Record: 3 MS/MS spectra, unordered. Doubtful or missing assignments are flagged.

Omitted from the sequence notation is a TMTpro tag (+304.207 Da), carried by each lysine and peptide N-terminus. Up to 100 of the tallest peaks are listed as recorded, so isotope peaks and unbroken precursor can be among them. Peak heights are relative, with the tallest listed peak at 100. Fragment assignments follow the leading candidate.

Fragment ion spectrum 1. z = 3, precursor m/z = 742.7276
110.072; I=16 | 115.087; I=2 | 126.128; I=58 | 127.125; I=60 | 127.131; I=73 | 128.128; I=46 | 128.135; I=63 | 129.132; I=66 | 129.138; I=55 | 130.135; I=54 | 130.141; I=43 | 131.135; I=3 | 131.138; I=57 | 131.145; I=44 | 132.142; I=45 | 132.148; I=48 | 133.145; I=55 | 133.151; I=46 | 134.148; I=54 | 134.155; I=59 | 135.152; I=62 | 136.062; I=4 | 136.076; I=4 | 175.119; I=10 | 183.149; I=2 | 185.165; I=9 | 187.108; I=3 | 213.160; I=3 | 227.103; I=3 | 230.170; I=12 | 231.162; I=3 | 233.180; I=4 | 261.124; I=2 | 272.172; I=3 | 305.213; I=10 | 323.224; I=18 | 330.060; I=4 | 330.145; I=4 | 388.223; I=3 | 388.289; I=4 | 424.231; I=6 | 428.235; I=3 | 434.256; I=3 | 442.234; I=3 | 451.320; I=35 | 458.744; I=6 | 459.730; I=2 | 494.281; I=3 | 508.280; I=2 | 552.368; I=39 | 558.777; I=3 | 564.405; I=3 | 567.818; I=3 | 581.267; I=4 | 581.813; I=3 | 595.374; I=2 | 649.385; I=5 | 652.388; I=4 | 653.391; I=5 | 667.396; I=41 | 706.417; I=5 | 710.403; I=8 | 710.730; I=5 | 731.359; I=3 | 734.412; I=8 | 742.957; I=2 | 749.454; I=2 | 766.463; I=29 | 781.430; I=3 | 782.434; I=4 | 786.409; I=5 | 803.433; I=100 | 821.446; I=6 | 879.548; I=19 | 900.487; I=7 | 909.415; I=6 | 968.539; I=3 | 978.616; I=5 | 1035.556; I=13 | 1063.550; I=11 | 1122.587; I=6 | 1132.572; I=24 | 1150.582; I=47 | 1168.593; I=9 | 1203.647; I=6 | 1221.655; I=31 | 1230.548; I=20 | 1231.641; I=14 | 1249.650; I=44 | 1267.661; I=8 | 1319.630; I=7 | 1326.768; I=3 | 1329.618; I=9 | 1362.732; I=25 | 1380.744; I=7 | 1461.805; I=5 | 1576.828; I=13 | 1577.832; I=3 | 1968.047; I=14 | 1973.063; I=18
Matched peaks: {"451.320": "y1 +K", "552.368": "y2 +T", "667.396": "y3 +D", "766.463": "y4 +V", "879.548": "y5 +L", "978.616": "y6 +V", "231.162": "b1 2+ +R", "734.412": "b4 +ESG", "581.267": "b7 2+ +S(ph)PY", "649.385": "y3-H2O", "803.433": "b5-H3PO4", "900.487": "b6-H3PO4", "1063.550": "b7-H3PO4", "1150.582": "b8-H3PO4", "1230.548": "b8-H2O", "1249.650": "b9-H3PO4", "1329.618": "b9-H2O", "1362.732": "b10-H3PO4", "1461.805": "b11-H3PO4", "1576.828": "b12-H3PO4", "706.417": "a4", "185.165": "internal-VL-CO", "187.108": "internal-SV", "213.160": "internal-VL", "261.124": "internal-PY", "136.076": "imm. Y", "305.213": "cleaved tag", "126.128": "tag reporter", "127.125": "tag reporter", "127.131": "tag reporter", "128.128": "tag reporter", "128.135": "tag reporter", "129.132": "tag reporter", "129.138": "tag reporter", "130.135": "tag reporter", "130.141": "tag reporter", "131.135": "tag reporter", "131.138": "tag reporter", "131.145": "tag reporter", "132.142": "tag reporter", "132.148": "tag reporter", "133.145": "tag reporter", "133.151": "tag reporter", "134.148": "tag reporter", "134.155": "tag reporter", "135.152": "tag reporter", "1577.832": "b12-H3PO4 isotope"}
Putative IDs:
1. RESGS(ph)PYSVLVDTK [95%]
Cleavages seen: 9 of 13; Protein match: Zinc finger protein 652 (ZNF652, Q9Y2D9); Residues: 53-66

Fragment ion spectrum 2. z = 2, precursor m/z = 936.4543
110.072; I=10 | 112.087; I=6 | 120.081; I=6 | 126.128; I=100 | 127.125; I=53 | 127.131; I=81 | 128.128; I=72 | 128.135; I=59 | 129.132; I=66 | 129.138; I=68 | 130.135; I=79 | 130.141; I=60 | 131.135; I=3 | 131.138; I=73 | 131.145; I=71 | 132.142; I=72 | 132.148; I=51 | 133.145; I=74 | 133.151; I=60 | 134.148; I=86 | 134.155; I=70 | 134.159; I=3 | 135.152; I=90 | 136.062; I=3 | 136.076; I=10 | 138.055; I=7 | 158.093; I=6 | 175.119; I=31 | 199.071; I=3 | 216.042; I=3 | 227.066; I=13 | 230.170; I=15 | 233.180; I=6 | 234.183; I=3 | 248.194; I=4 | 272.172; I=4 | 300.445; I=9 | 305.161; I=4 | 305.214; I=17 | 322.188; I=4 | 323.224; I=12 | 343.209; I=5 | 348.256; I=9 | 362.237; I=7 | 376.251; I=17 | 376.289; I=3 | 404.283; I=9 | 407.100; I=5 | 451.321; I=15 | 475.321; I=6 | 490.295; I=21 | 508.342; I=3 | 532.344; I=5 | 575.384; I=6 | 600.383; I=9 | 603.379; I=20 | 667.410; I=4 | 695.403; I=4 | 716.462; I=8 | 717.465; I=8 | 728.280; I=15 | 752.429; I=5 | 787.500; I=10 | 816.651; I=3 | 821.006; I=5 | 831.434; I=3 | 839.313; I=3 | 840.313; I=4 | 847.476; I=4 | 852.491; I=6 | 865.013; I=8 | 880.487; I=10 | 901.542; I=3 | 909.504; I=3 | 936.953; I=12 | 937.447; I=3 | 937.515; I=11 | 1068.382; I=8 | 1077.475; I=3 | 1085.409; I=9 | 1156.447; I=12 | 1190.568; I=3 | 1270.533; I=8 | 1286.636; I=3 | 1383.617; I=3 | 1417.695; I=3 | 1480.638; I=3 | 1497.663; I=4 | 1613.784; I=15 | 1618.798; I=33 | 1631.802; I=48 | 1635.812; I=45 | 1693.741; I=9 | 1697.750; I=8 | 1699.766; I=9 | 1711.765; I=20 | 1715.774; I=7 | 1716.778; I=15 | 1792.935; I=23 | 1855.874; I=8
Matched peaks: {"175.119": "y1 +R", "322.188": "y2 +F", "728.280": "y4 +YY(ph)", "1085.409": "y7 +NNE", "1156.447": "y8 +A", "376.251": "b1 +A", "490.295": "b2 +N", "603.379": "b3 +L", "716.462": "b4 +L", "787.500": "b5 +A", "901.542": "b6 +N", "158.093": "y1-NH3", "305.161": "y2-NH3", "839.313": "y5-H2O", "1068.382": "y7-NH3", "348.256": "a1", "575.384": "a3", "112.087": "imm. R-NH3", "120.081": "imm. F", "136.076": "imm. Y", "216.042": "imm. Y(ph)", "305.214": "cleaved tag", "126.128": "tag reporter", "127.125": "tag reporter", "127.131": "tag reporter", "128.128": "tag reporter", "128.135": "tag reporter", "129.132": "tag reporter", "129.138": "tag reporter", "130.135": "tag reporter", "130.141": "tag reporter", "131.135": "tag reporter", "131.138": "tag reporter", "131.145": "tag reporter", "132.142": "tag reporter", "132.148": "tag reporter", "133.145": "tag reporter", "133.151": "tag reporter", "134.148": "tag reporter", "134.155": "tag reporter", "134.159": "tag reporter", "135.152": "tag reporter"}
Putative IDs:
1. ANLLANNEYY(ph)FR [50%]
2. ANLLANNEY(ph)YFR [50%]
Protein match: Titin (TTN, Q8WZ42); Residues: 18989-19000

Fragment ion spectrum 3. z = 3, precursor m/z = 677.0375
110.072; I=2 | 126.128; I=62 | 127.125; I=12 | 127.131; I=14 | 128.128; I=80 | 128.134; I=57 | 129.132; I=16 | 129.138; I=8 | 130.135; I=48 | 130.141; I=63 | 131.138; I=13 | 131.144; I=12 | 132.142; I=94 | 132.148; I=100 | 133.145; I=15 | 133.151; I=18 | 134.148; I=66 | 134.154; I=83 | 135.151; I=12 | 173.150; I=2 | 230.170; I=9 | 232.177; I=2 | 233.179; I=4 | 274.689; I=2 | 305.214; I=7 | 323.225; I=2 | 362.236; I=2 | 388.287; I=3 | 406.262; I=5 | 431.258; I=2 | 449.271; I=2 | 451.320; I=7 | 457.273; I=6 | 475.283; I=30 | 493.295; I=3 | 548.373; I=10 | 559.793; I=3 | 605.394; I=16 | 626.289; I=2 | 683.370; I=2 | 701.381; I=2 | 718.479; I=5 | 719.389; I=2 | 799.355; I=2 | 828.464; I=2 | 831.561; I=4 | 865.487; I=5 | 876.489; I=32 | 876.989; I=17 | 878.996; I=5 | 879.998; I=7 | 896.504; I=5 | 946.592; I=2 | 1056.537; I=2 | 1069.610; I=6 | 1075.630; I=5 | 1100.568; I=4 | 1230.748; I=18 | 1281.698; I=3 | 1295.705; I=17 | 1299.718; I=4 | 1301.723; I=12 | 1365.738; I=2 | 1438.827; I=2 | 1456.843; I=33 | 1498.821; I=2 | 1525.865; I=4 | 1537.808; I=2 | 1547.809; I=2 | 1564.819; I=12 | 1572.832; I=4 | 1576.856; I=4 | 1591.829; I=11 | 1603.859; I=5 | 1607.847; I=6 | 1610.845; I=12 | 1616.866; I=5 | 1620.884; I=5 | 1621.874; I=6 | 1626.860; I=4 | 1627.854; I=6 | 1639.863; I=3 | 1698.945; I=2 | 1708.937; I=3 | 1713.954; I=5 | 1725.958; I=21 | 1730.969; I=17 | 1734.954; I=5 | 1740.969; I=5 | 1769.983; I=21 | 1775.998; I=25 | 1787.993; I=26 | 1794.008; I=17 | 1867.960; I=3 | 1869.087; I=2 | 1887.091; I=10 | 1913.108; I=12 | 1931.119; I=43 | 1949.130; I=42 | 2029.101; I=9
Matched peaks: {"451.320": "y1 +K", "548.373": "y2 +P", "274.689": "y2 2+", "605.394": "y3 +G", "718.479": "y4 +L", "831.561": "y5 +L", "946.592": "y6 +D", "1230.748": "y9 +GAR", "1456.843": "y11 +PE", "406.262": "b1 +T", "799.355": "b4 +S(ph)PE", "1438.827": "y11-H2O", "1525.865": "y12-H3PO4", "475.283": "b2-H3PO4", "701.381": "b4-H3PO4", "1100.568": "b8-H3PO4", "2029.101": "parent", "626.289": "internal-PEGARD", "305.214": "cleaved tag", "126.128": "tag reporter", "127.125": "tag reporter", "127.131": "tag reporter", "128.128": "tag reporter", "128.134": "tag reporter", "129.132": "tag reporter", "129.138": "tag reporter", "130.135": "tag reporter", "130.141": "tag reporter", "131.138": "tag reporter", "131.144": "tag reporter", "132.142": "tag reporter", "132.148": "tag reporter", "133.145": "tag reporter", "133.151": "tag reporter", "134.148": "tag reporter", "134.154": "tag reporter", "135.151": "tag reporter"}
Putative IDs:
1. TS(ph)PEGARDLLGPK [99%]
Cleavages seen: 9 of 12; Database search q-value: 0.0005; Protein match: LIM domain-binding protein 3 (LDB3, O75112); Residues: 172-184

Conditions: Species sampled: Homo sapiens. The protease here was trypsin. The experiment used Q Exactive HF-X as its mass spectrometer. Fragment m/z values are singly charged equivalents where a charge could be assigned, and as recorded otherwise.